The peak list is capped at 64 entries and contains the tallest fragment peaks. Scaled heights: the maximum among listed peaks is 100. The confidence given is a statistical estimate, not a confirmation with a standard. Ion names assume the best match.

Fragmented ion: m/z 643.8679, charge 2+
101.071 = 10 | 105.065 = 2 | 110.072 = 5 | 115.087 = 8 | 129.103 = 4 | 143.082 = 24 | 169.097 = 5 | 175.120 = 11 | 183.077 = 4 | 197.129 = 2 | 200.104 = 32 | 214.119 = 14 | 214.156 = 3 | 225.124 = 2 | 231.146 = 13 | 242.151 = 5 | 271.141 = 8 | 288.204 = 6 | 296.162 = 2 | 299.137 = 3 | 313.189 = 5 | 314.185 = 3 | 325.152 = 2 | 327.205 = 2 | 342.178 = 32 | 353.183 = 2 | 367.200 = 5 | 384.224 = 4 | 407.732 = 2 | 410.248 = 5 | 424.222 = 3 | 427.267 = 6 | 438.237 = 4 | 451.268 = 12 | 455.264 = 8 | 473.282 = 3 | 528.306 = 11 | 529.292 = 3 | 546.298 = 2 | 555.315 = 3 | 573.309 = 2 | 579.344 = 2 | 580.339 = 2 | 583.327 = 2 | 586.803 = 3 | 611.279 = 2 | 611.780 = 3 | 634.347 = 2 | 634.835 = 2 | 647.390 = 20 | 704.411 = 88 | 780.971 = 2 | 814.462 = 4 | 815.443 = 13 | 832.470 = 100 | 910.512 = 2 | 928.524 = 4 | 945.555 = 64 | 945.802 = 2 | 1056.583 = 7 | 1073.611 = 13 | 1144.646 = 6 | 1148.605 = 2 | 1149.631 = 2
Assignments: 832.470 y7; 704.411 y6; 945.555 y8; 200.104 internal AQ; 342.178 b4; 143.082 b2; 647.390 y5; 214.119 b3; 815.443 y7-NH3; 1073.611 y9; 451.268 y3; 175.120 y1; 101.071 immonium Q; 455.264 b5; 115.087 a2; 271.141 internal AAQ; 1056.583 y9-NH3; 1144.646 y10; 288.204 y2; 427.267 a5; 313.189 internal AQI; 242.151 internal QI; 384.224 internal AAQI; 928.524 y8-NH3; 438.237 b5-NH3; 214.156 internal QI-CO; 314.185 a4; 473.282 y8++; 325.152 b4-NH3; 197.129 internal PV; 583.327 b6
Potential peptides: {"AAAQIQGPVYIR": "very strong"}
Theoretical neutral mass: 1285.7143 Da | Error: +5.4 ppm | Share of listed intensity explained: 82% | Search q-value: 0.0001 | Source protein: Transketolase (SAMN02745219_00566, A0A1M6C240) | Residues: 150-161 | Neutral mass: 1285.721 Da | Stretches of unproven order: P8-V9

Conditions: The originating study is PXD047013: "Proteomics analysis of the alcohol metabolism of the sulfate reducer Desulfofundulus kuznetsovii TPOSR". Species of origin: Desulfofundulus sp. TPOSR. Conditions of this sample: strain: TPOSR (DSM 110707); genome: GCF_011393055.1; material: cells; treatment: lactate (20 mM) as electron donor; time: mid-exponential phase. Protease: trypsin. MS2 spectra: HCD, acquired on Orbitrap Exploris 480.